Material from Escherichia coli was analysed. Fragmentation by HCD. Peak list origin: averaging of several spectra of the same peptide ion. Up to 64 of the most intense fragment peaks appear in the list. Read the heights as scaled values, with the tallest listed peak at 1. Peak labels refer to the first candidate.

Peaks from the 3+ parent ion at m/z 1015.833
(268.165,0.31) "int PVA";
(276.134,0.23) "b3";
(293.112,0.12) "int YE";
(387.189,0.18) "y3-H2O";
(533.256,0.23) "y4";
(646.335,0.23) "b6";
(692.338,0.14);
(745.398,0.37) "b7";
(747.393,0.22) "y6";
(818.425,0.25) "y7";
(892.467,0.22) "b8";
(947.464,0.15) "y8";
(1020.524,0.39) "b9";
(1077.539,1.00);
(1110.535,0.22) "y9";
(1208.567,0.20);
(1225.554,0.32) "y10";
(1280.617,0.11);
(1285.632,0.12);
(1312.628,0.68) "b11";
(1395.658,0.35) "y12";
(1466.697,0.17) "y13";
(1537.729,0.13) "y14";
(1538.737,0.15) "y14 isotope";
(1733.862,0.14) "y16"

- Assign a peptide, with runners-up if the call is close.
  * AGFRDVVFQYEPVAAGLDYEATLQEEK: secure, 99%

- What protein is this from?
  Uncharacterized chaperone protein YegD (yegD, P36928), residues 183 to 209.

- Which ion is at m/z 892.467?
  m/z 892.467 is labelled b8, which refers to the first 8 residues (AGFRDVVF), charge 1+.

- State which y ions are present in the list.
  y4, y6, y7, y8, y9, y10, y12, y13, y14 and y16.

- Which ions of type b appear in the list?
  b3, b6, b7, b8, b9 and b11.